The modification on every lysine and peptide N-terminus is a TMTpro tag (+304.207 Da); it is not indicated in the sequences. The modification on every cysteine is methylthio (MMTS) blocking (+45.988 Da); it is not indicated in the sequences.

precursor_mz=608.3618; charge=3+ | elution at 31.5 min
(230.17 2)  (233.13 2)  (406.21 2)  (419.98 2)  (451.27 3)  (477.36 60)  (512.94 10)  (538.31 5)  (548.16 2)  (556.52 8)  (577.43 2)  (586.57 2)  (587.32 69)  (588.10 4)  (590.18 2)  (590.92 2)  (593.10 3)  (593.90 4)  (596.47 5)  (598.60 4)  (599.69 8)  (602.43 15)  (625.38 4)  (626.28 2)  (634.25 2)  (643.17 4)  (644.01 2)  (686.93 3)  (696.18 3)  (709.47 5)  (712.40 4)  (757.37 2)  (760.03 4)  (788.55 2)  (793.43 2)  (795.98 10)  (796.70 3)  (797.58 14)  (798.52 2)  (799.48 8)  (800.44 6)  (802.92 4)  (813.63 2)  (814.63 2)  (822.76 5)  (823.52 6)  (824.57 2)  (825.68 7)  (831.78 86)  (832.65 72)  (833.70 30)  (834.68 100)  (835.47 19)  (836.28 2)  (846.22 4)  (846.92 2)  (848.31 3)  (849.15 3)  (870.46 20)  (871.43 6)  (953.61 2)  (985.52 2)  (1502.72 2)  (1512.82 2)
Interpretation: TKDASSSSK (prob. 99%)
Mods: only the fixed ones; Formula: C59[13C]21H138N14[15N]6O26; Mass error: +1.0 ppm; Bonds covered: 8 of 8; Source protein: Kinesin-like protein KIF26B (KIF26B, Q2KJY2); Organism: Homo sapiens; Measured neutral mass: 1822.064 Da; Order not shown by the fragments: none
Peak annotations:
mz,ion
451.27,y1
538.31,y2
625.38,y3
712.40,y4
799.48,y5
870.46,y6
985.52,y7
709.47,y8^2
406.21,b1
419.98,b2^2
953.61,b3
477.36,b3^2
512.94,b4^2
556.52,b5^2
599.69,b6^2
686.93,b8^2
590.92,b6-18^2
602.43,precursor-18^3
626.28,y3 isotope
871.43,y6 isotope

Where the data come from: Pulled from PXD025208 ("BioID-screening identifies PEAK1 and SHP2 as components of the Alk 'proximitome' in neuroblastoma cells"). This one is from Homo sapiens. Experimental condition: strain: neuroblastoma cell line expressing inducible ALK-BirA*; material: cells; extract: streptavidin pull-down of biotinylated proteins. Peptides were produced with trypsin as the protease. The fragmentation method was CID, and the measurements were made on Orbitrap Fusion Lumos. The fragment scans are low resolution (about ±0.5 m/z).